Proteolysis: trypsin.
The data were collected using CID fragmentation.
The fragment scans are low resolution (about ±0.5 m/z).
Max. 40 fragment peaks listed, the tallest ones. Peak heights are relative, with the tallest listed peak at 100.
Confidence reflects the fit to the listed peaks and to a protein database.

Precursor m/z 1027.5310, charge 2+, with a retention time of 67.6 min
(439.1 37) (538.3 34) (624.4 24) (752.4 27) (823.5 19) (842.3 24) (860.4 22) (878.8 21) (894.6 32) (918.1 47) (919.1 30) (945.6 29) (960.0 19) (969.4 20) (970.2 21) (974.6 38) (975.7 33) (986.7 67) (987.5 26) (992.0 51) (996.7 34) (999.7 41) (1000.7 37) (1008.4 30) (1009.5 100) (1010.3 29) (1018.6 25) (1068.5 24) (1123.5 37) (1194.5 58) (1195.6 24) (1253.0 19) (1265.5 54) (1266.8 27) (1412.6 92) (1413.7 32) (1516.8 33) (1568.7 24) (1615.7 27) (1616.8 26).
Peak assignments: {"439.1": "y3", "538.3": "y4", "624.4": "b7-H2O", "752.4": "y6", "823.5": "y7", "842.3": "b9-H2O", "860.4": "b9", "878.8": "y17 2+", "894.6": "y8", "1008.4": "y9", "1018.6": "prec-H2O 2+", "1123.5": "y10", "1194.5": "y11", "1195.6": "y11 iso1", "1265.5": "y12", "1412.6": "y13", "1413.7": "y13 iso1", "1516.8": "b16", "1568.7": "y15", "1615.7": "b17", "1616.8": "b17 iso1"}
Best hit: LLATSGVFAADNAADVVTYR
Conf.: 0.99
Mass error: -0.3 ppm; Share of listed intensity explained: 50%; Bonds covered: 12 of 19; Order not fixed by the main ion series: L1-A3, T4-S5, G6-V7, D15-V16, T18-R20